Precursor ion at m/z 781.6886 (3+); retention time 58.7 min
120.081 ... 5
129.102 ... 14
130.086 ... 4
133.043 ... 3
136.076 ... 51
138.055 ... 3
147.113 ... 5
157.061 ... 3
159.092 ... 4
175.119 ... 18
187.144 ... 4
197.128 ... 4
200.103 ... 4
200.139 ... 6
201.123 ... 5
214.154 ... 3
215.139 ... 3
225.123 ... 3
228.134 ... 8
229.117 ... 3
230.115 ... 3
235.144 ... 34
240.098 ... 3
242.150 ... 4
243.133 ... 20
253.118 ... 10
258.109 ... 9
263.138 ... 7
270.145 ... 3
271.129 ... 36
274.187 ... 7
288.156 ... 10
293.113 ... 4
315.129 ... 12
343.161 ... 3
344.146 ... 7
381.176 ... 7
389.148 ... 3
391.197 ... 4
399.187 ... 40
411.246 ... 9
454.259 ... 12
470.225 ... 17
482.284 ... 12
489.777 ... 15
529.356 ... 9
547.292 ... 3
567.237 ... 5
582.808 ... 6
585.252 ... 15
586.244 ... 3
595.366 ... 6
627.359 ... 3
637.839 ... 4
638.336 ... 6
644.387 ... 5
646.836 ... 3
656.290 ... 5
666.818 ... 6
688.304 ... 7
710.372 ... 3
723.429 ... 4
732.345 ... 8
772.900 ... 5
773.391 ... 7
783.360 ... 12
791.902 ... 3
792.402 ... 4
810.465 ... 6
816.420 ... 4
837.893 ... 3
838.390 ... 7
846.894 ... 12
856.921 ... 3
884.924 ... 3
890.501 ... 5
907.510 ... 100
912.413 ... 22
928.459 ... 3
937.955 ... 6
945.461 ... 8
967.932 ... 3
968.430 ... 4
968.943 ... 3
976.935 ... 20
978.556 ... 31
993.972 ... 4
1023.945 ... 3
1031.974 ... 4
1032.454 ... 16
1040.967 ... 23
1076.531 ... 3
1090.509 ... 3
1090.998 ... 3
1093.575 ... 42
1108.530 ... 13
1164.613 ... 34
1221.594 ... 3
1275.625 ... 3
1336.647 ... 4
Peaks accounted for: 136.076 [immonium Y], 175.119 [y1], 235.144 [a2], 263.138 [b2], 274.187 [y2], 389.148 [int. QEM], 391.197 [b3], 529.356 [y4], 627.359 [y5-17], 644.387 [y5], 666.818 [y11^2+], 732.345 [y12^2+], 837.893 [y14-18^2+], 838.390 [y14-17^2+], 846.894 [y14^2+], 912.413 [y15^2+], 967.932 [y16-18^2+], 968.430 [y16-17^2+], 976.935 [y16^2+], 1032.454 [y17-17^2+], 1040.967 [y17^2+], 1090.509 [y18^2+]
Possible peptides:
1. YVQEMQTMMEQNADDVRVR: 0.99
Modified residues: none
Precursor error: -0.6 ppm
Share of listed intensity explained: 27%
Backbone bonds with an ion: 11 of 18
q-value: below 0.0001
Source protein: Apolipoprotein Ea (apoea, A0A8C4E134)
Protein's organism: Dicentrarchus labrax
Precursor neutral mass: 2342.044 Da
Order not fixed by the main ion series: Q6-T7, M9-D14, V16-R17

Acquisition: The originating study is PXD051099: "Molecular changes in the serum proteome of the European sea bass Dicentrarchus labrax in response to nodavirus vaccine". Derived from Dicentrarchus labrax. The sample: material: blood serum. The protein sample was treated with trypsin for digestion. Instrument used: Orbitrap Exploris 480.